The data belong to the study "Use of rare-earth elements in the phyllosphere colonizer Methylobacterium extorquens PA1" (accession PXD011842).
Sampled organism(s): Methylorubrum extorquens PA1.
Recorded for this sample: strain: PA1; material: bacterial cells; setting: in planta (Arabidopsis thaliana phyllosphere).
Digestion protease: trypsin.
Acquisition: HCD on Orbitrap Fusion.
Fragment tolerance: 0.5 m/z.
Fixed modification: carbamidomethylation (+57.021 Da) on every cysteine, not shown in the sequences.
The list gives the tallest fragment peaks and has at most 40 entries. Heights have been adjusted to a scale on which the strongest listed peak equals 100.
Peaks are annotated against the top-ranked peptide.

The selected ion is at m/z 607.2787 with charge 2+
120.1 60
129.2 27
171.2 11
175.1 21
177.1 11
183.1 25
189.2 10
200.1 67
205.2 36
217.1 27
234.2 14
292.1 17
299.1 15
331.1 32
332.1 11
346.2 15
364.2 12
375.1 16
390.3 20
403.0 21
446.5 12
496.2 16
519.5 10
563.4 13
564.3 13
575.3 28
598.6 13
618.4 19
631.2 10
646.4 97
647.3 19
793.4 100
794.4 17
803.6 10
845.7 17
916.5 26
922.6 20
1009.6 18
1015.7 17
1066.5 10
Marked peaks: {"y1": 175.1, "y3": 331.1, "y4": 446.5, "y5": 575.3, "y6": 646.4, "y7": 793.4, "y8": 922.6, "y9": 1009.6, "y10": 1066.5, "b2": 205.2, "b3": 292.1, "b4-H2O": 403.0, "a2": 177.1, "parent-H2O++": 598.6, "y6 13C": 647.3, "y7 13C": 794.4}
Call: FGSEFAEDGVR
How sure: confident, 99%
Competing matches: none close
Mods: none
Mass error: +1.4 ppm
Share of listed intensity explained: 50%
Cleavages seen: 9 of 10
Observed mass: 1212.543 Da